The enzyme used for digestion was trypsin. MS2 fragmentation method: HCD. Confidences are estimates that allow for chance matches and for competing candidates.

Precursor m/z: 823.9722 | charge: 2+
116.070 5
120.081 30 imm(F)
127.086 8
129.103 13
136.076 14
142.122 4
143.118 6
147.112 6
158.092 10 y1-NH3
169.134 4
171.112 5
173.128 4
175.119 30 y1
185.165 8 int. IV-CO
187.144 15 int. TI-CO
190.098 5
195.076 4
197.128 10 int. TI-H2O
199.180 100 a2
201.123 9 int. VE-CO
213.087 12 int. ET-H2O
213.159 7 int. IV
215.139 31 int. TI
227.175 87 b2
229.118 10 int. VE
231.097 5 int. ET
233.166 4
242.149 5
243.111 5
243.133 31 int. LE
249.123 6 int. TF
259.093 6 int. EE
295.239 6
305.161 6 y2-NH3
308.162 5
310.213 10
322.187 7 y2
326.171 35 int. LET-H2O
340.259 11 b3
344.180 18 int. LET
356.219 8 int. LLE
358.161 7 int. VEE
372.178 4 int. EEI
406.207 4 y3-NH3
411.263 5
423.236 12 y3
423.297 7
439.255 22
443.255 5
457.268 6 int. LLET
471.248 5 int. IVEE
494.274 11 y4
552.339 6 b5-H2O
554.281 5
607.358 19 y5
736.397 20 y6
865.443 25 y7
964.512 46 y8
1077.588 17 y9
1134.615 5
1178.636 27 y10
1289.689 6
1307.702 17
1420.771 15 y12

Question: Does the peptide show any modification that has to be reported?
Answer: No.

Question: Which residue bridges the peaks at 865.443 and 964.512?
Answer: The spacing comes out at 99.069. That corresponds to valine (V), residue mass 99.068.

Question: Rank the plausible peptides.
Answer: ILLETIVEEIATFR
ID confidence: very high
Other candidates: none

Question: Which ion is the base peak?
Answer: The signal at m/z 199.180 corresponds to a2, namely the first 2 residues (IL), charge 1+, minus CO.

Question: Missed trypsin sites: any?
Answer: Zero.

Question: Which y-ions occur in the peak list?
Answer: y1, y2, y3, y4, y5, y6, y7, y8, y9, y10 and y12.